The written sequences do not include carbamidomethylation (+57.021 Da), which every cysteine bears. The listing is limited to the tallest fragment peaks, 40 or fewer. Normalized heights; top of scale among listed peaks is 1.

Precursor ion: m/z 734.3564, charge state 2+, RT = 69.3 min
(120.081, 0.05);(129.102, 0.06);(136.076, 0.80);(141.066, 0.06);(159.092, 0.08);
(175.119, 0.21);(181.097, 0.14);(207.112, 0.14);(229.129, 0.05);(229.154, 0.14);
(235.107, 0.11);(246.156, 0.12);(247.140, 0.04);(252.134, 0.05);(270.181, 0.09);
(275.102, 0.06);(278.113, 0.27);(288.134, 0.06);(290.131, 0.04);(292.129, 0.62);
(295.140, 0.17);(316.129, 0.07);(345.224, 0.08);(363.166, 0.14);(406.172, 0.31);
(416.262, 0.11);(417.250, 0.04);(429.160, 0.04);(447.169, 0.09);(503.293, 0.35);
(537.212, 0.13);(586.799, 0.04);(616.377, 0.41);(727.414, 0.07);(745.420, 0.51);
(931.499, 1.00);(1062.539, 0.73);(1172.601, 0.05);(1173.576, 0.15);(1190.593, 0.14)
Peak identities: 175.119 -> y1 +R, 246.156 -> y2 +A, 345.224 -> y3 +V, 416.262 -> y4 +A, 503.293 -> y5 +S, 616.377 -> y6 +L, 745.420 -> y7 +E, 931.499 -> y8 +W, 1062.539 -> y9 +M, 1190.593 -> y10 +Q, 278.113 -> b2 +[Carbamyl]-AY, 406.172 -> b3 +Q, 537.212 -> b4 +M, 229.129 -> y2-NH3, 727.414 -> y7-H2O, 1173.576 -> y10-NH3, 586.799 -> y10-H2O++, 288.134 -> int(WE-CO), 292.129 -> int(YQ), 316.129 -> int(WE), 429.160 -> int(MWE-H2O), 447.169 -> int(MWE), 136.076 -> Y immonium, 159.092 -> W immonium
Hits: {"[Carbamyl]-AYQMWELSAVAR": "99%"}
Modified residues: carbamylation on the N-terminus | Theoretical neutral mass: 1466.6976 Da | Share of listed intensity explained: 82% | Stretches of unproven order: A1-Y2

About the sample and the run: Sampled organism(s): Homo sapiens. Sample conditions: clinical group: histologically normal; time: adult; material: monocytes; extract: basic reversed-phase peptide fractionation; method: basic reversed-phase fractionation, LTQ Orbitrap Elite; fraction: 21. Note that fragmentation was by HCD.